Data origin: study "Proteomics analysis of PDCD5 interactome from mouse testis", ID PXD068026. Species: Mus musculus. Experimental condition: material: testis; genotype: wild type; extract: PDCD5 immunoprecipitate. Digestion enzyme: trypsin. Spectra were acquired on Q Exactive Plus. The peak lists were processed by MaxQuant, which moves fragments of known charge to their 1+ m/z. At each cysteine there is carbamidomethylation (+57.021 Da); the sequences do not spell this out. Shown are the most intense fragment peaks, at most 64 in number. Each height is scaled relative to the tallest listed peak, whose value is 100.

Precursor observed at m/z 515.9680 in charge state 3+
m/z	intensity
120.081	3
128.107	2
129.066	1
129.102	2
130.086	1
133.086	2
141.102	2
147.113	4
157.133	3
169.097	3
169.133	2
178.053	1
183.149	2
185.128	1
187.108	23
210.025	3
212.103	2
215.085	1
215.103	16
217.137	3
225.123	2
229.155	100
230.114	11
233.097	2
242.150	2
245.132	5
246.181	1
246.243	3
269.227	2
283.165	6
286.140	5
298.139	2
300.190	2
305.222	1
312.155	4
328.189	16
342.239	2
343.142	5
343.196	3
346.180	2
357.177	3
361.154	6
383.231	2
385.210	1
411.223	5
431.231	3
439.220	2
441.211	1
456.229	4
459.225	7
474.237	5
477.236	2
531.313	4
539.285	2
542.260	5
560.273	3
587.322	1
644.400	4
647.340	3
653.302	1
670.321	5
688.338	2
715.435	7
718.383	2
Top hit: (ac)-LSSFIGAIAIGDLVK
Confidence: 0.90
Modified residues: acetylation on the N-terminus
Elemental formula: C72H120N16O21
Error: +0.5 ppm
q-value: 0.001
Taxon: Mus musculus
Observed mass: 1544.882 Da
Residues whose order the peaks leave open: L1-F4, I5-G6, G11-L13
Identified fragments:
120.081	imm F
128.107	a1
129.066	internal GA
129.102	y1-H2O
130.086	y1-NH3
147.113	y1
157.133	internal AI-CO
185.128	internal AI
225.123	b2-H2O
229.155	y2-NH3
242.150	internal IGA
246.181	y2
286.140	internal IGD
312.155	b3-H2O
328.189	internal DLV
342.239	y3-NH3
357.177	internal AIGD
385.210	internal GDLV
459.225	b4-H2O
477.236	b4
531.313	y5
644.400	y6
647.340	b6
715.435	y7
718.383	b7